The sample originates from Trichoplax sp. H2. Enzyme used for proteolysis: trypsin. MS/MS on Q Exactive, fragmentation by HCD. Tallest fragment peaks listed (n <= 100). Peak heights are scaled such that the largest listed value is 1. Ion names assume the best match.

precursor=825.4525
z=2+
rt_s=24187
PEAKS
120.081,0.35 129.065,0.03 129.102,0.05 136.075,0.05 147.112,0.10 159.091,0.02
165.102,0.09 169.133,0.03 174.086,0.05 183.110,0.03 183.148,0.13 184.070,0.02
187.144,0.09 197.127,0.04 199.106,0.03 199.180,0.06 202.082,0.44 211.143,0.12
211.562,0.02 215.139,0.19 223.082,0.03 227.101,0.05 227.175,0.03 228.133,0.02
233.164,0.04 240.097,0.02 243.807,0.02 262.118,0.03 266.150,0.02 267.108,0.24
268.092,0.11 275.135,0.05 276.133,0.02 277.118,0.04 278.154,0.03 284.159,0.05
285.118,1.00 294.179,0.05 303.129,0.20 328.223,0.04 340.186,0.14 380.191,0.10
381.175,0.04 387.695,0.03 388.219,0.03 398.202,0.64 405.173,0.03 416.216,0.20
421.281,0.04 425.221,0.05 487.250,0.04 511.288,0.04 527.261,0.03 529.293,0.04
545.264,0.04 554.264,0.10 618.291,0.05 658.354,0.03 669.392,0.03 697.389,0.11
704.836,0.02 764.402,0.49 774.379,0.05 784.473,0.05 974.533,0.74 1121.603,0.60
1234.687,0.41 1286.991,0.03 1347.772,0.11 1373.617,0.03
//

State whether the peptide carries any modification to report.
No, nothing to report.

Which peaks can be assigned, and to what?
mz,ion
147.112,y1
278.154,y2
425.221,y3
554.264,y4
764.402,y6
974.533,y8
1121.603,y9
1234.687,y10
1347.772,y11
202.082,b2
303.129,b3
416.216,b4
529.293,b5
129.102,y1-H2O
184.070,b2-H2O
285.118,b3-H2O
398.202,b4-H2O
511.288,b5-H2O
658.354,b6-H2O
174.086,a2
275.135,a3
388.219,a4
183.148,int(PL-CO)
187.144,int(TI-CO)
197.127,int(TI-H2O)
199.180,int(II-CO)
211.143,int(PL)
215.139,int(TI)
227.175,int(II)
277.118,int(EF)
328.223,int(TII)
340.186,int(PIE)
421.281,int(PLPI)
487.250,int(PIEF)
618.291,int(PIEFM)
697.389,int(PLPIEF)
120.081,imm(F)

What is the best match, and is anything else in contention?
NSTIIFPLPIEFMK (confidence 99%)

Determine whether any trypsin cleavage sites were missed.
Missed sites: 0.

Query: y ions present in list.
y1, y2, y3, y4, y6, y8, y9, y10 and y11.

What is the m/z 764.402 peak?
mz=764.402; ion=y6; description=the last 6 residues (PIEFMK), charge 1+